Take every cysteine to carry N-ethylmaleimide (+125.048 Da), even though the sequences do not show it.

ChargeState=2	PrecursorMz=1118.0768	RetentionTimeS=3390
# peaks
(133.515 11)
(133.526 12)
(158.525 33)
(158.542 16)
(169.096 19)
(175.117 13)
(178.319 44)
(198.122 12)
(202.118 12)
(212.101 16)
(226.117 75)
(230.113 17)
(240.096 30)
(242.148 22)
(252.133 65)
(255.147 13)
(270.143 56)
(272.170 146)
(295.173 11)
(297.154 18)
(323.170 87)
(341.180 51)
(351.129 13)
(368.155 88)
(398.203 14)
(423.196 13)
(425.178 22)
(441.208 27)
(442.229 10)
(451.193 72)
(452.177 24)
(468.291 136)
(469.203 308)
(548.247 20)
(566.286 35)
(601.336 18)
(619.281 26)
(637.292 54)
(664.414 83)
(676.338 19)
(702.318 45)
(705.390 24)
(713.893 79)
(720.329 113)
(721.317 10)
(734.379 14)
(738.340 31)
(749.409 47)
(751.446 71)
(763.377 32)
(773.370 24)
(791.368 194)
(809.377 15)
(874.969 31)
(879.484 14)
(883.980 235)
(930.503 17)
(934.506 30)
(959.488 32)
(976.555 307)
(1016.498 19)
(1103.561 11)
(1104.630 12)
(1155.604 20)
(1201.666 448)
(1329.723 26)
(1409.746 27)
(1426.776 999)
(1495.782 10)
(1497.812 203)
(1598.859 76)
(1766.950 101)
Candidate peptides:
1) (pyro)-QQQTPATAPQPQPGASPVPVPR: high, 99%
PTMs: cyclisation to pyroglutamate on the N-terminus
Elemental formula: C98H155N29O31
Mass error: -2.4 ppm
Backbone bonds with an ion: 14 of 21
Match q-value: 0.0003
Stretches of unproven order: Q1-Q2, P5-A6, P11-Q12, P13-A15, P17-V18, P19-V20
Fragment matches: y1 at 175.117, y2 at 272.170, y4 at 468.291, y6 at 664.414, y7 at 751.446, y10 at 976.555, y12 at 1201.666, y12++ at 601.336, y13 at 1329.723, y14 at 1426.776, y14++ at 713.893, y15 at 1497.812, y15++ at 749.409, y16 at 1598.859, y18 at 1766.950, y18++ at 883.980, y19++ at 934.506, b2 at 240.096, b3 at 368.155, b4 at 469.203, b6 at 637.292, b7 at 738.340, b8 at 809.377, y2-NH3 at 255.147, y14-NH3 at 1409.746, y18-H2O++ at 874.969, b3-NH3 at 351.129, b4-H2O at 451.193, b4-NH3 at 452.177, b5-H2O at 548.247, b6-H2O at 619.281, b7-H2O at 720.329, b7-NH3 at 721.317, b8-H2O at 791.368, a2 at 212.101, a4 at 441.208, PA internal at 169.096, PQ-CO internal at 198.122, QT-CO internal at 202.118, PQ internal at 226.117, QT internal at 230.113, TPA-H2O internal at 252.133, TPA internal at 270.143, APQ internal at 297.154, PQP internal at 323.170, PATA internal at 341.180, QTPA internal at 398.203

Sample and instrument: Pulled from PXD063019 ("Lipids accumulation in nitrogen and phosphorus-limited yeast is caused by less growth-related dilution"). Species in the dataset: Yarrowia lipolytica and Rhodotorula toruloides. Experimental condition: strain: IFO0880; material: cells; method: label-free data-dependent acquisition, Orbitrap Fusion Lumos. Peptides were generated by digestion with trypsin. Frag. method: HCD.